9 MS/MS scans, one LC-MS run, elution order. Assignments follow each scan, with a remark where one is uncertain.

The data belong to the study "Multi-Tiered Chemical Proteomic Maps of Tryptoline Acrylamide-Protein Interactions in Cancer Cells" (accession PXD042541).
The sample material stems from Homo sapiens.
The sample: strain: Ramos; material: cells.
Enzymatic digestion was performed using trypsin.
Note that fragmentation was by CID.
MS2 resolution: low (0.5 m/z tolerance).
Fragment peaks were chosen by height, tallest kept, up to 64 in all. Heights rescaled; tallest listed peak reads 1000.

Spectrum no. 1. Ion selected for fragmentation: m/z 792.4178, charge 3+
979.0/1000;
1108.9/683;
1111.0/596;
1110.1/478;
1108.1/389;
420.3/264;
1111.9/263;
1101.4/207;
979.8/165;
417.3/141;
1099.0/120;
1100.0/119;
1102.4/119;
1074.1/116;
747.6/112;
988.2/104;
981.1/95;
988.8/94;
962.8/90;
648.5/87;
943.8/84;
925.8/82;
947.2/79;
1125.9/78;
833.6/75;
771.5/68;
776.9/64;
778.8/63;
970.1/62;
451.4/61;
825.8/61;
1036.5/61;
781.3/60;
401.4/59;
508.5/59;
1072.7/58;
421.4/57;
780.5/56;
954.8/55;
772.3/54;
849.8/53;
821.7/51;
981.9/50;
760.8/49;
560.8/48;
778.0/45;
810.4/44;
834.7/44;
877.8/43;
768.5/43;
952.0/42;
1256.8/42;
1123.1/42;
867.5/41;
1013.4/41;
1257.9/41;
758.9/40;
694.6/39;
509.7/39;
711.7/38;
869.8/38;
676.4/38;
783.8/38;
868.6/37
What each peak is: 401.4 = y3 +PER, 833.6 = y4 +K(tmtpro), 417.3 = y4 2+, 962.8 = y5 +E, 1125.9 = y6 +Y, 1256.8 = y7 +M, 694.6 = y8 2+ +M, 420.3 = b1 +(tmtpro)-N(deam), 648.5 = b4 +GGN, 747.6 = b5 +V, 988.2 = b12 2+, 1101.4 = b14 2+ +PE, 421.4 = b1 iso1, 834.7 = y4 iso1, 1257.9 = y7 iso1
Assignment: (tmtpro)-N(deam)GGNVLQMMYEK(tmtpro)PER
How sure: 90%
Not ruled out: (tmtpro)-NGGN(deam)VLQMMYEK(tmtpro)PER 10%
The peaks do not settle the modification site.
Neutral mass: 2374.232 Da

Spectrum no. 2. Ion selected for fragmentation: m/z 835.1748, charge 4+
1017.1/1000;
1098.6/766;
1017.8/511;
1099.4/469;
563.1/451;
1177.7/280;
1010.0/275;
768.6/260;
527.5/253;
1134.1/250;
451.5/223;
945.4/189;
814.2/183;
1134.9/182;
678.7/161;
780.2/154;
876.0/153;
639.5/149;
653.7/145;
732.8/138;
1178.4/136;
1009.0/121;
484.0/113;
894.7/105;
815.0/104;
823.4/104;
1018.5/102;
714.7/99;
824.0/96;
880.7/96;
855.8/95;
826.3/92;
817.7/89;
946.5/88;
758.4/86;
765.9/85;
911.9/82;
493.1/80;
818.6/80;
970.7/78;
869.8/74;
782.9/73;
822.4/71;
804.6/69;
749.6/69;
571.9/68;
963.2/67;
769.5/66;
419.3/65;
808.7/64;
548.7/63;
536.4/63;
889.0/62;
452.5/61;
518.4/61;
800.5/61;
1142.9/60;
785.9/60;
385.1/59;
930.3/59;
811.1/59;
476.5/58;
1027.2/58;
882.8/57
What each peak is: -
Assignment: no reliable match
Neutral mass: 3336.670 Da

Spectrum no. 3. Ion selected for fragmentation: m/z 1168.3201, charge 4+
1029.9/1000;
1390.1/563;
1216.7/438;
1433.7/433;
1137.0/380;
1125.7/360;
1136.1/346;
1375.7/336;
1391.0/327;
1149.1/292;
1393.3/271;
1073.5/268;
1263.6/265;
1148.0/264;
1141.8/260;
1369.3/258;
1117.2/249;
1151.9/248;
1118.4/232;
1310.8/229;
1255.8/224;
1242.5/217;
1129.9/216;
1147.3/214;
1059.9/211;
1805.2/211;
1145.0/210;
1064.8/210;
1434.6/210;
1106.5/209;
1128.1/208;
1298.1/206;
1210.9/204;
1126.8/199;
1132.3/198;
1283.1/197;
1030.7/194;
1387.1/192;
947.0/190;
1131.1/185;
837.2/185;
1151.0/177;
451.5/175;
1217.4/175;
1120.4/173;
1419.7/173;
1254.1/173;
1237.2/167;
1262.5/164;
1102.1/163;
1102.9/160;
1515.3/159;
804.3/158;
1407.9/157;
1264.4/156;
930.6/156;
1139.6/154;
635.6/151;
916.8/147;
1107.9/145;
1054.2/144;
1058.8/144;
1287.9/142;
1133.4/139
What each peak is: 451.5 = y1 +K(tmtpro), 635.6 = y3 +AL, 1029.9 = y18 2+, 1073.5 = y19 2+ +S, 1390.1 = y25 2+, 1433.7 = y26 2+ +S, 930.6 = b5, 1262.5 = b8 +QGF, 1254.1 = b19-H2O 2+
Assignment: (tmtpro)-DSPYYQGFESYYSPSYAQSSPGALNPSSQAGVESQALK(tmtpro) with an M+1 precursor
How sure: 25%
Not ruled out: (tmtpro)-DSPYYQGFESYYSPSYAQSSPGALNPSSQAGVESQ(deam)ALK(tmtpro) 10%; (tmtpro)-DSPYYQGFESYYSPSYAQSSPGALN(deam)PSSQAGVESQALK(tmtpro) 10%; (tmtpro)-DSPYYQGFESYYSPSYAQSSPGALNPSSQ(deam)AGVESQALK(tmtpro) 5%
Neutral mass: 4669.251 Da (M+1 peak)

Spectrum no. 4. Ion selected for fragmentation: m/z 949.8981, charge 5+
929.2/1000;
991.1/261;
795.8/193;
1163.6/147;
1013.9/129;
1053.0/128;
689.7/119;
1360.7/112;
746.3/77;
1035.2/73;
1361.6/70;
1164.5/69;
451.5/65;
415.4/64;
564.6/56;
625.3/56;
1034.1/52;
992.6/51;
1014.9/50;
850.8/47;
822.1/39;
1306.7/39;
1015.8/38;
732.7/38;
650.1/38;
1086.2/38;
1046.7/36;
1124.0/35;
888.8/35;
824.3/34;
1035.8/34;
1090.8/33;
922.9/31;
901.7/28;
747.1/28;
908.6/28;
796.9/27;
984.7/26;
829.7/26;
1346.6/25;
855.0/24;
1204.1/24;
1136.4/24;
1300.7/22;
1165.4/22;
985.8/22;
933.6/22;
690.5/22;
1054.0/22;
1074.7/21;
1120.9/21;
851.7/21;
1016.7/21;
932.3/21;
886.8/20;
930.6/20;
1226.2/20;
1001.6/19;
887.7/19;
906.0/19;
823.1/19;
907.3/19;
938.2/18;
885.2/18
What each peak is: 451.5 = y1 +K(tmtpro), 564.6 = y2 +L, 732.7 = y4 +PA, 829.7 = y5 +P, 415.4 = y5 2+, 886.8 = y6 +G, 1013.9 = y17 2+, 1053.0 = y28 3+, 992.6 = b6, 1120.9 = b7 +Q, 1163.6 = b18 2+, 1360.7 = b22 2+ or b9-H2O
Assignment: (tmtpro)-TMLENVQQ(deam)ELVGEPRPQAPPSLPTQGPSC(cam)PAEDGPPALK(tmtpro)
How sure: 35%
Not ruled out: (tmtpro)-TMLENVQ(deam)QELVGEPRPQAPPSLPTQGPSC(cam)PAEDGPPALK(tmtpro) 20%; (tmtpro)-TMLENVQQELVGEPRPQAPPSLPTQGPSC(cam)PAEDGPPALK(tmtpro) with an M+1 precursor 15%; (tmtpro)-TMLEN(deam)VQQELVGEPRPQAPPSLPTQGPSC(cam)PAEDGPPALK(tmtpro) 5%
Neutral mass: 4744.454 Da

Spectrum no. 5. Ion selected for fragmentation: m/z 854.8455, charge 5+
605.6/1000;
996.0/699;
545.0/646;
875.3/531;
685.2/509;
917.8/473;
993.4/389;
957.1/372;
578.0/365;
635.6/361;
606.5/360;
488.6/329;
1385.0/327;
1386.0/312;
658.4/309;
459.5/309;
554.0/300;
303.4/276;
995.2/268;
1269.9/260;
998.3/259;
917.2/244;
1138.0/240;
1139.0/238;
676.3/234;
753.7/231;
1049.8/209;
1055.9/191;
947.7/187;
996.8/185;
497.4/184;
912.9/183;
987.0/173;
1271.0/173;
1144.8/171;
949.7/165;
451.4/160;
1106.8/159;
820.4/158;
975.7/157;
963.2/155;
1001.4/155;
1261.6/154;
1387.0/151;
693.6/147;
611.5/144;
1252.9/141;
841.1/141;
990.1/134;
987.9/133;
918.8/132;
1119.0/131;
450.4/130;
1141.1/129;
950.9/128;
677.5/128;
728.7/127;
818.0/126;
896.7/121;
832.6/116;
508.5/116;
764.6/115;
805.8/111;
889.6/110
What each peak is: 451.4 = y1 +K(tmtpro), 508.5 = y2 +G, 605.6 = y3 +P, 303.4 = y3 2+, 917.8 = y7, 459.5 = y7 2+, 685.2 = y12 2+, 728.7 = y13 2+ +S, 875.3 = y16 2+ +PPV, 996.0 = y19 2+ +PGS, 993.4 = b7, 1106.8 = b8 +L, 1269.9 = b9 +Y, 635.6 = b9 2+, 1385.0 = b10 +D, 1261.6 = b22 2+, 889.6 = b6-NH3, 975.7 = b7-H2O, 764.6 = a5, 918.8 = y7 iso1, 1271.0 = b9 iso1, 1386.0 = b10 iso1
Assignment: (tmtpro)-AMVADNSLYDPESPVTPSTPGSPPVSPGPLSPGGTPGK(tmtpro) with an M+1 precursor
How sure: 90%
Not ruled out: -
Neutral mass: 4269.191 Da (M+1 peak)

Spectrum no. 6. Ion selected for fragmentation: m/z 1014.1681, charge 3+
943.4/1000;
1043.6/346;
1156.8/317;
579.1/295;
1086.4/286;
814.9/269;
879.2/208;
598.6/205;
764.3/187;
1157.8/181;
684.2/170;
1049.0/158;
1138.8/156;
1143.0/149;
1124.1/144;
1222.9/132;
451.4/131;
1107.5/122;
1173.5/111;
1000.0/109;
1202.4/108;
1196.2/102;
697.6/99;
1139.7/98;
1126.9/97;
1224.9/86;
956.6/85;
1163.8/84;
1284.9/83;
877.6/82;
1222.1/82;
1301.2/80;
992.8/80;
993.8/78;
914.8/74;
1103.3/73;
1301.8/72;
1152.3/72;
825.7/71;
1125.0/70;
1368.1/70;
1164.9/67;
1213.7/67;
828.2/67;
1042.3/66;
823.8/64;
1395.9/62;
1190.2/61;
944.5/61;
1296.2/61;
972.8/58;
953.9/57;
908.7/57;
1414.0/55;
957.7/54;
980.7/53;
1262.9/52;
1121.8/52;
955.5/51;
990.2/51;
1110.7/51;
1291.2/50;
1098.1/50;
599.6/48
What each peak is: 451.4 = y1 +K(tmtpro), 598.6 = y2 +F, 697.6 = y3 +V, 825.7 = y4 +Q, 972.8 = y5 +F, 1156.8 = y7 +PS, 684.2 = y9 2+ +PL, 764.3 = y10 2+ +C(cam), 879.2 = y12 2+ +ET, 914.8 = y13 2+ +A, 1000.0 = y15 2+ +LG, 1107.5 = y17 2+ +QS, 1143.0 = y18 2+ +A, 956.6 = b8, 1043.6 = b9 +S, 1213.7 = b11 +LG, 1222.1 = b22 2+, 1138.8 = y7-H2O, 877.6 = b16-H2O 2+, 1163.8 = b21-H2O 2+, 579.1 = y7 2+ or b10 2+, 599.6 = y2 iso1, 957.7 = b8 iso1, 1157.8 = y7 iso1
Assignment: TEAYEYAQSLGAETC(cam)PLPSFQVFK(tmtpro)
How sure: 99%
Not ruled out: -
Neutral mass: 3039.482 Da

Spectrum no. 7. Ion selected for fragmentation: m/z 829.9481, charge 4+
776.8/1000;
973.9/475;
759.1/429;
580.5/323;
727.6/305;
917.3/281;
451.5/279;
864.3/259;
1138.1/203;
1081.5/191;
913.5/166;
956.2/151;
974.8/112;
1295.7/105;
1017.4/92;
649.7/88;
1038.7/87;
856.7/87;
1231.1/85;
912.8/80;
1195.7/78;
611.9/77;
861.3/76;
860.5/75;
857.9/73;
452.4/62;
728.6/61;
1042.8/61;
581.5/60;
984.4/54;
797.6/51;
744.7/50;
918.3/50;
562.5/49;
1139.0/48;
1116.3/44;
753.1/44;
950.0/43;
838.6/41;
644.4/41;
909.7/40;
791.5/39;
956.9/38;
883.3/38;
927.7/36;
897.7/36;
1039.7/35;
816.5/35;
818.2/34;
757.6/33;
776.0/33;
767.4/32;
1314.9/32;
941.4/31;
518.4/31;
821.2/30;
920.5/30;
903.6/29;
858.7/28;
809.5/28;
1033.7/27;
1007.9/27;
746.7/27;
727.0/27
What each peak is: 451.5 = y1 +K(tmtpro), 580.5 = y2 +E, 727.6 = y3 +F, 856.7 = y4 +E, 927.7 = y5 +A, 1042.8 = y6 +D, 883.3 = y13 2+, 746.7 = b3 +(tmtpro)-M(ox)FF, 776.8 = b7 2+, 917.3 = b10 2+ +PAL, 973.9 = b11 2+ +L, 1017.4 = b12 2+ +S, 1081.5 = b13 2+ +Q, 1138.1 = b14 2+ +I, 1231.1 = b16 2+ +DA, 562.5 = y2-H2O, 838.6 = y4-H2O, 909.7 = y5-H2O
Assignment: (tmtpro)-M(ox)FFEDEK(tmtpro)PALLSQIDAEFEK(tmtpro) with an M+1 precursor
How sure: 70%
Not ruled out: (tmtpro)-M(ox)FFEDEK(tmtpro)PALLSQ(deam)IDAEFEK(tmtpro) 25%
The extra dalton could be deamidation or an isotope peak.
Neutral mass: 3315.763 Da (M+1 peak)

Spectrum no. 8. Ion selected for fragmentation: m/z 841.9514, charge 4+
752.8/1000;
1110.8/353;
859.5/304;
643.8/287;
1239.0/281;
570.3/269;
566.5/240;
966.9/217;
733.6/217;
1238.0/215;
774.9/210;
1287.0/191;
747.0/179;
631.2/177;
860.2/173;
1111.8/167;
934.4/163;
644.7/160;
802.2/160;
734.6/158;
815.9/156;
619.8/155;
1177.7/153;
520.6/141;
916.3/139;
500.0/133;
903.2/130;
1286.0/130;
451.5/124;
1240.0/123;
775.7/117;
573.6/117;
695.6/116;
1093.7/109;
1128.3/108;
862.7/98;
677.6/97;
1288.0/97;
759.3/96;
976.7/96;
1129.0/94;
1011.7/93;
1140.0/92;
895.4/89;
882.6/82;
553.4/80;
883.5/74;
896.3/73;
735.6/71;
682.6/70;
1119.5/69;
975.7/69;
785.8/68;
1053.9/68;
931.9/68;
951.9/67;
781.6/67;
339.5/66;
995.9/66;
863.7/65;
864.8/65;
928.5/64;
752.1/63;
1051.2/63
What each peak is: 451.5 = y1 +K(tmtpro), 566.5 = y2 +D, 500.0 = y3 2+ +K(tmtpro), 573.6 = y4 2+ +F, 695.6 = y6 2+ +ED, 802.2 = y8 2+ +VN, 859.5 = y9 2+ +D, 916.3 = y10 2+ +L, 966.9 = y11 2+ +T, 682.6 = y12 3+ +L, 1128.3 = y14 2+ +PI, 1177.7 = y15 2+ +V, 785.8 = y15 3+, 1110.8 = b19 2+, 752.8 = y14 3+ or y7 2+
Assignment: TNFDYLQEVPILTLDVNEDFK(tmtpro)DK(tmtpro)
How sure: 99%
Not ruled out: -
Neutral mass: 3363.776 Da

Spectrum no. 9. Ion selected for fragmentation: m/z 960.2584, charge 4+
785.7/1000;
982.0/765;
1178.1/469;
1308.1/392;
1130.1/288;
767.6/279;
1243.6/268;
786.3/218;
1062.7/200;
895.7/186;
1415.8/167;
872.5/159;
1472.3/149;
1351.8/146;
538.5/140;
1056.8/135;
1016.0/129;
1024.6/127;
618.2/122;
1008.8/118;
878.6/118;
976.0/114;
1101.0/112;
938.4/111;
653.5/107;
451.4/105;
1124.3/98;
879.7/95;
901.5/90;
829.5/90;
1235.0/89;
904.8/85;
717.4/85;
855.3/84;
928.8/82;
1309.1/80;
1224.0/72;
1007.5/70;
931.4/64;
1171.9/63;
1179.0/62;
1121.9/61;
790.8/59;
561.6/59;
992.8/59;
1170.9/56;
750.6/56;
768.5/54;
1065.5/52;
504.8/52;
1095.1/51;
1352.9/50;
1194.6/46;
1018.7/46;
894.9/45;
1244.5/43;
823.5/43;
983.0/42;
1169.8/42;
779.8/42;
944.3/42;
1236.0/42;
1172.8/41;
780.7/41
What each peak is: 451.4 = y1 +K(tmtpro), 538.5 = y2 +S, 653.5 = y3 +D, 767.6 = y4 +N, 895.7 = y5 +Q, 1008.8 = y6 +L, 992.8 = b7, 618.2 = b9 2+ +EI, 855.3 = b13 2+, 904.8 = b14 2+ +V, 1178.1 = b16 2+ +N(deam)K(tmtpro), 1308.1 = b18 2+ +ME, 1351.8 = b19 2+ +S, 1415.8 = b20 2+ +Q, 750.6 = y4-NH3, 878.6 = y5-NH3, 1056.8 = y13-H2O 2+, 1235.0 = b17-H2O 2+ or b9, 768.5 = y4 iso1
Assignment: (tmtpro)-MGSSLVIEISEEEVN(deam)K(tmtpro)MESQLQNDSK(tmtpro)
How sure: 90%
Not ruled out: -
Neutral mass: 3837.004 Da